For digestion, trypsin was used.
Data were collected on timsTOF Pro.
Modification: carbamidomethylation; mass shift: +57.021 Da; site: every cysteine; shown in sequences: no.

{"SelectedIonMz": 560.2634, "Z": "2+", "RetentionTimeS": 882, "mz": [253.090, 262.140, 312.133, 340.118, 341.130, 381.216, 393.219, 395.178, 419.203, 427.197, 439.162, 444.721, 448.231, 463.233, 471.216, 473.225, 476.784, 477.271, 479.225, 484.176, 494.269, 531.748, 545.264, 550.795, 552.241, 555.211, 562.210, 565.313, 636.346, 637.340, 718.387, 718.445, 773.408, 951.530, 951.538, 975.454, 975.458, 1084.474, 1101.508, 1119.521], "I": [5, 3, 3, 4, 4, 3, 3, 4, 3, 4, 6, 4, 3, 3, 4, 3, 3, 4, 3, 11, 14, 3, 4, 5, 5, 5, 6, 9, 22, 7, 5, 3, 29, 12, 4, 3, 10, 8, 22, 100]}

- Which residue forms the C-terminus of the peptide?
  R, that is, arginine.

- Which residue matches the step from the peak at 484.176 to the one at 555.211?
  Subtraction gives 71.035, which matches the residue mass of alanine (A) (71.037).

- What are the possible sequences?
  GSSDHAATFAR [secure, 99%]

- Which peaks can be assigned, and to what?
  y7	773.408
y6	636.346
y4	494.269
b5	484.176
y9	975.458
y5	565.313
b6	555.211
y8++	444.721
y3	393.219
y9-H2O++	479.225
y10++	531.748

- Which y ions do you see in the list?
  y3, y4, y5, y6, y7, y8, y9 and y10.

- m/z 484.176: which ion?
  Peak m/z 484.176 -> b5: the first 5 residues (GSSDH), charge 1+.

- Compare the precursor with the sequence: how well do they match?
  The error is +1.6 ppm relative to the theoretical m/z of 560.2625.